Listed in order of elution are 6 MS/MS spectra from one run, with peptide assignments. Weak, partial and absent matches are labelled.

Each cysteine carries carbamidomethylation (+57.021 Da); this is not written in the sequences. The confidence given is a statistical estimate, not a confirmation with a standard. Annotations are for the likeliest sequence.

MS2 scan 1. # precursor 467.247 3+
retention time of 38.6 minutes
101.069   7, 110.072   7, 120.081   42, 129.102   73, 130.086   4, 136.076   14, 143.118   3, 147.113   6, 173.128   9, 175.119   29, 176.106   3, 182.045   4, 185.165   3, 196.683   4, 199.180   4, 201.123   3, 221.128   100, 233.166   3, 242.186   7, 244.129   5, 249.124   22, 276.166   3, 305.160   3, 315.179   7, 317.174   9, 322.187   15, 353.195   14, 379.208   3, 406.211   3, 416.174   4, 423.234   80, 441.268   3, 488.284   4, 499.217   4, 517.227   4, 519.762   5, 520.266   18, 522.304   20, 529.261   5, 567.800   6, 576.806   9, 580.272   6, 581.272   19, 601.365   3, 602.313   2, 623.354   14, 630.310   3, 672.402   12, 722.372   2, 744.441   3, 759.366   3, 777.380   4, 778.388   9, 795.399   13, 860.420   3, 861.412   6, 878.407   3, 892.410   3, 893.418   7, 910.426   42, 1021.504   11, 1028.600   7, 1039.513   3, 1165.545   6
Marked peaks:
  175.119 y1 +R
  322.187 y2 +F
  423.234 y3 +T
  522.304 y4 +V
  623.354 y5 +T
  795.399 y7 +GD
  910.426 y8 +D
  519.762 y9 2+ +K
  249.124 b2 +TF
  777.380 b7
  305.160 y2-NH3
  406.211 y3-NH3
  892.410 y8-H2O
  1021.504 y9-NH3
  759.366 b7-H2O
  860.420 b8-H2O
  221.128 a2
  173.128 internal TV-CO
  201.123 internal TV
  242.186 internal LK
  244.129 internal KD
  416.174 internal KDGD
  120.081 imm(F)
Ranking:
* TFLKDGDTVTFR | 99%
Intensity explained: 58%
Cleavages seen: 9 of 11
Neutral mass: 1398.719 Da
Order not fixed by the main ion series: T1-F2, G6-D7

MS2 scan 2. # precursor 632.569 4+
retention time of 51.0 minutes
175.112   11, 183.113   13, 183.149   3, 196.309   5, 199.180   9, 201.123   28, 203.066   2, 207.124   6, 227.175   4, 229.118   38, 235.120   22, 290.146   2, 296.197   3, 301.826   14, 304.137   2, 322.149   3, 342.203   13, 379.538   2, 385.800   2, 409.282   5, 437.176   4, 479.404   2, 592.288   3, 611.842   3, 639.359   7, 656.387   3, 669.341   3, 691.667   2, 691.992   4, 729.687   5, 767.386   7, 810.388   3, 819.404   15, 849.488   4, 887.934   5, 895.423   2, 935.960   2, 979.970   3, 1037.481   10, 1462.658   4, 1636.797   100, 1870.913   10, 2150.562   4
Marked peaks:
  290.146 y2 +DR
  656.387 y5 +PIR
  611.842 y10 2+
  669.341 y11 2+ +D
  1636.797 y14 +PSD
  1870.913 y16 +PH
  935.960 y16 2+
  691.667 y18 3+ +DS
  229.118 b2 +LD
  342.203 b3 +L
  639.359 y5-NH3
  849.488 y7-NH3
  810.388 y14-NH3 2+
  201.123 a2
  199.180 internal LL-CO
  203.066 internal DS
  207.124 internal PH-CO
  227.175 internal LL
  235.120 internal PH
  322.149 internal SPH
  437.176 internal DSPH
Ranking:
* LDLLDSPHPSDDNNQPIPIRDR | 90%
Intensity explained: 68%
Cleavages seen: 9 of 21
Neutral mass: 2526.247 Da
Order not fixed by the main ion series: L1-D2, D5-S6, P7-H8, P9-D11, N13-I17, P18-R20, D21-R22

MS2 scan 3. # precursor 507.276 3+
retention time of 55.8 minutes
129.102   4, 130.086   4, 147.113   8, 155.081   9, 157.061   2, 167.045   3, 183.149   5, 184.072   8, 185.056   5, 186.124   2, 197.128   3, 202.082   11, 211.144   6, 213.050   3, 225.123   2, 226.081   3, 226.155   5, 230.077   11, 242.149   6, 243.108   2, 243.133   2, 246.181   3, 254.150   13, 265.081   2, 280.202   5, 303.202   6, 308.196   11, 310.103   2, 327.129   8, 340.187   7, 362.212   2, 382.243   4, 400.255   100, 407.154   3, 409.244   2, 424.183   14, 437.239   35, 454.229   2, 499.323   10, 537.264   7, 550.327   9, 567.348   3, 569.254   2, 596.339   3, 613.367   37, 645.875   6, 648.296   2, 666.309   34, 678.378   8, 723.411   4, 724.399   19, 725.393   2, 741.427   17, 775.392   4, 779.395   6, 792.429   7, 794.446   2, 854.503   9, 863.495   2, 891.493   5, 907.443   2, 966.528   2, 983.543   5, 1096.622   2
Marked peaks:
  147.113 y1 +K
  246.181 y2 +V
  303.202 y3 +G
  400.255 y4 +P
  499.323 y5 +V
  613.367 y6 +N
  741.427 y7 +Q
  854.503 y8 +L
  983.543 y9 +E
  1096.622 y10 +L
  645.875 y12 2+ +PP
  230.077 b2 +ND
  327.129 b3 +P
  424.183 b4 +P
  537.264 b5 +L
  666.309 b6 +E
  779.395 b7 +L
  907.443 b8 +Q
  129.102 y1-H2O
  130.086 y1-NH3
  382.243 y4-H2O
  596.339 y6-NH3
  724.399 y7-NH3
  966.528 y9-NH3
  213.050 b2-NH3
  310.103 b3-NH3
  407.154 b4-NH3
  648.296 b6-H2O
  202.082 a2
  155.081 internal PG
  183.149 internal PL-CO
  197.128 internal VP
  211.144 internal PL
  225.123 internal LE-H2O
  242.149 internal LQ
  243.108 internal QN
  243.133 internal LE
  254.150 internal VPG
  308.196 internal PPL
  340.187 internal PLE
  437.239 internal PPLE
  550.327 internal PPLEL
  678.378 internal PPLELQ
Ranking:
* NDPPLELQNVPGVK | 99%
Intensity explained: 87%
Cleavages seen: 12 of 13
Neutral mass: 1518.806 Da
Order not fixed by the main ion series: N1-D2

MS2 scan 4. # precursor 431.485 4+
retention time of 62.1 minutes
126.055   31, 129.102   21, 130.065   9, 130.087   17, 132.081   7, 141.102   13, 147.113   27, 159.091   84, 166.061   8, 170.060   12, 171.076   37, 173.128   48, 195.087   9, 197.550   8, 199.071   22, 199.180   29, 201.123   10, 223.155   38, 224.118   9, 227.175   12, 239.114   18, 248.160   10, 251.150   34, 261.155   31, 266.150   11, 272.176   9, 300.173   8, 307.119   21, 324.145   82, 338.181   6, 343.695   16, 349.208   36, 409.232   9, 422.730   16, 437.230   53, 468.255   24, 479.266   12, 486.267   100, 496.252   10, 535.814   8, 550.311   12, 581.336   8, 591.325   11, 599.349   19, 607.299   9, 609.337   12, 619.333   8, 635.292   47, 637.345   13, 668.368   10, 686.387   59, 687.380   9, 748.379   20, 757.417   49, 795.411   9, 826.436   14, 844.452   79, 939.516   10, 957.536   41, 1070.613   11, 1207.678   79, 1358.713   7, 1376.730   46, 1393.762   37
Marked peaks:
  147.113 y1 +K
  248.160 y2 +T
  349.208 y3 +T
  486.267 y4 +H
  599.349 y5 +I
  686.387 y6 +S
  343.695 y6 2+
  757.417 y7 +A
  844.452 y8 +S
  422.730 y8 2+
  957.536 y9 +L
  1070.613 y10 +I
  535.814 y10 2+
  1207.678 y11 +H
  1393.762 y12 +W
  619.333 b11 2+
  129.102 y1-H2O
  130.087 y1-NH3
  468.255 y4-H2O
  581.336 y5-H2O
  668.368 y6-H2O
  826.436 y8-H2O
  939.516 y9-H2O
  1376.730 y12-NH3
  199.071 b2-H2O
  635.292 b5-H2O
  748.379 b6-H2O
  173.128 internal SL-CO
  199.180 internal IL-CO
  201.123 internal SL
  223.155 internal HI-CO
  227.175 internal IL
  239.114 internal HT
  251.150 internal HI
  272.176 internal LW-CO
  300.173 internal LW
  324.145 internal WH
  338.181 internal SIH
  437.230 internal LWH
  550.311 internal LWHI
  159.091 imm(W)
Ranking:
* ESLWHILSASIHTTK | 99%
Intensity explained: 81%
Cleavages seen: 12 of 14
Neutral mass: 1721.911 Da
Order not fixed by the main ion series: E1-L3

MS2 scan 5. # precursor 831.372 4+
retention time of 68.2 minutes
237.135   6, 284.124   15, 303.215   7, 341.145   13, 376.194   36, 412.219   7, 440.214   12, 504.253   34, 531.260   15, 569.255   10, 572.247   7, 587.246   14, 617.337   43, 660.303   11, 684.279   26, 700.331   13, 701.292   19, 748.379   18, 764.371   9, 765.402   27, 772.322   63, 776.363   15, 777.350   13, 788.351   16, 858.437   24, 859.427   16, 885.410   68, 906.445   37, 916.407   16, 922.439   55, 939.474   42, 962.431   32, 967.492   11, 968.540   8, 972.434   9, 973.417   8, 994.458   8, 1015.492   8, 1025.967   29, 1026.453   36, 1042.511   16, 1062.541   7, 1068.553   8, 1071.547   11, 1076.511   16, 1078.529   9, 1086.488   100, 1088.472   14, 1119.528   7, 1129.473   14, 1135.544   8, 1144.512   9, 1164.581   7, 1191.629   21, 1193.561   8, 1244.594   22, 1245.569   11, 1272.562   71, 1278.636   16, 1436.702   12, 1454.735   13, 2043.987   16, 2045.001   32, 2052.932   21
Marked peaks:
  376.194 y3 +SNR
  504.253 y4 +Q
  617.337 y5 +L
  764.371 y6 +M[+15.9949]
  922.439 y8 +SA
  1078.529 y10 +GV
  1135.544 y11 +G
  1025.967 y20 2+
  237.135 b2 +VH
  572.247 b5 +GDY
  701.292 b6 +E
  772.322 b7 +A
  885.410 b8 +I
  972.434 b9 +S
  1086.488 b11 +GG
  1272.562 b12 +W
  858.437 y8-CH4SO
  531.260 y10-NH3 2+
  1071.547 y11-CH4SO
  284.124 internal PGE
  341.145 internal PGEG
  440.214 internal PGEGV
  569.255 internal PGEGVE
Ranking:
* VHGDYEAISGGWPGEGVEDMTGGVSAM[+15.9949]LQSNR | 80%
* VHGDYEAISGGWPGEGVEDM[+15.9949]TGGVSAMLQSNR | 10%
Positional isomers that this scan does not fully resolve.
Neutral mass: 3321.459 Da

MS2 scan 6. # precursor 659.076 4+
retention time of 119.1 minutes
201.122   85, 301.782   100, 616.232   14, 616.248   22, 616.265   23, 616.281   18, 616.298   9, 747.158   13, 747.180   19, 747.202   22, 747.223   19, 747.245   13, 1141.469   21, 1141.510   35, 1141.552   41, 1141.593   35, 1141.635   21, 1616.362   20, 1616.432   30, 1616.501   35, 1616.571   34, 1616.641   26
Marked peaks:
  1141.552 y10
  201.122 b2 +TV
  616.265 b6
Ranking:
* TVNGEDILFAMTSLGFENYAEALK | 60%
Neutral mass: 2632.275 Da

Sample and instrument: Sample species: Sordaria macrospora. Conditions of this sample: strain: R19027 (wild type); genotype: wild type; genome: PRJNA391581; material: mycelium; time: 7 days; medium: BMM liquid medium; method: trypsin digestion, pH 8. enzyme=trypsin.